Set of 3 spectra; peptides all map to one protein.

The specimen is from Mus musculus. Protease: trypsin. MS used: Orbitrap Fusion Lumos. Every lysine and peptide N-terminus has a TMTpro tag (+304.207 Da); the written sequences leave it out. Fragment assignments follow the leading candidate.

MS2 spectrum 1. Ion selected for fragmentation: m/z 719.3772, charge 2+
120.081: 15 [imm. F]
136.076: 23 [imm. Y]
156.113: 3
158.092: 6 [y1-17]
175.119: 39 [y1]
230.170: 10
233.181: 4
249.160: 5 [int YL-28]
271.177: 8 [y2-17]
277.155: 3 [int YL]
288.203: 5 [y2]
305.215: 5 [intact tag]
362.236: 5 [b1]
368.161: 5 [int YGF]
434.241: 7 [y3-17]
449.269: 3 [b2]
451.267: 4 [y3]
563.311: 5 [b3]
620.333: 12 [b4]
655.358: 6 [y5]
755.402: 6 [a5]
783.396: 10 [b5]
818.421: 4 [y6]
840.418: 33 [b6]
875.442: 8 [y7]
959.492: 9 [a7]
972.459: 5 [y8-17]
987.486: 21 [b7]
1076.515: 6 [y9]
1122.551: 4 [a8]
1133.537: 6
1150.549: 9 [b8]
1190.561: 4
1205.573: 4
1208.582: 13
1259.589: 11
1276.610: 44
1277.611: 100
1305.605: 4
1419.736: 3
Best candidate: GSNGYGFYLR (prob. 0.99)

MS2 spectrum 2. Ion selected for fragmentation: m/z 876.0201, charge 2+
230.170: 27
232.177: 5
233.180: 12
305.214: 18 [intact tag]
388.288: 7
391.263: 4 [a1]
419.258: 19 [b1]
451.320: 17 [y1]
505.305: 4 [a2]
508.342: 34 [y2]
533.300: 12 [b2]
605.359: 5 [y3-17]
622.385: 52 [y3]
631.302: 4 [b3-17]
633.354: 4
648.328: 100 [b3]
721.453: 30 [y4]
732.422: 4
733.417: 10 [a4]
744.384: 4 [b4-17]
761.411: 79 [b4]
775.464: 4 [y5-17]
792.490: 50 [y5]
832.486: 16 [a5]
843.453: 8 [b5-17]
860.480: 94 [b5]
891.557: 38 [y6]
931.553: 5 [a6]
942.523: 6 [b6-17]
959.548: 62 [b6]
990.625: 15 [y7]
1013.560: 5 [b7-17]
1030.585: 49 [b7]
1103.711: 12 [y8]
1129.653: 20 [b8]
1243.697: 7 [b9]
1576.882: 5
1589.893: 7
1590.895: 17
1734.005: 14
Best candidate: NNDLVVAVNGK (prob. 0.99)

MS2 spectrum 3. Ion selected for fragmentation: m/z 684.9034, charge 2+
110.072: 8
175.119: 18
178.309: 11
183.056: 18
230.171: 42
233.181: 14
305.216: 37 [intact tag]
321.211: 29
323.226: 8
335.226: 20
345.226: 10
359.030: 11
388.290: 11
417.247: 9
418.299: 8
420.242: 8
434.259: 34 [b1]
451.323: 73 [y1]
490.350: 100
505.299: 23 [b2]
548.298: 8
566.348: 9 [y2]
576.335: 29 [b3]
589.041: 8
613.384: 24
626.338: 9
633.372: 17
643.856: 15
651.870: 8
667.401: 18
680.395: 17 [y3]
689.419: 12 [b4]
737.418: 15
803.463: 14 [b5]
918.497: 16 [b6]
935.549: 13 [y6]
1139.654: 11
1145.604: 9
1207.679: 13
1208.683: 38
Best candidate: EAALNDK (prob. 0.98)

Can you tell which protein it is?
Na(+)/H(+) exchange regulatory cofactor NHE-RF3 (Pdzk1, Q9JIL4).

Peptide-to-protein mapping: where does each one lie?
EAALNDK (111-117), GSNGYGFYLR (249-258), NNDLVVAVNGK (284-294).

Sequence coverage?
Sequence coverage is 5% (28 of 519 residues).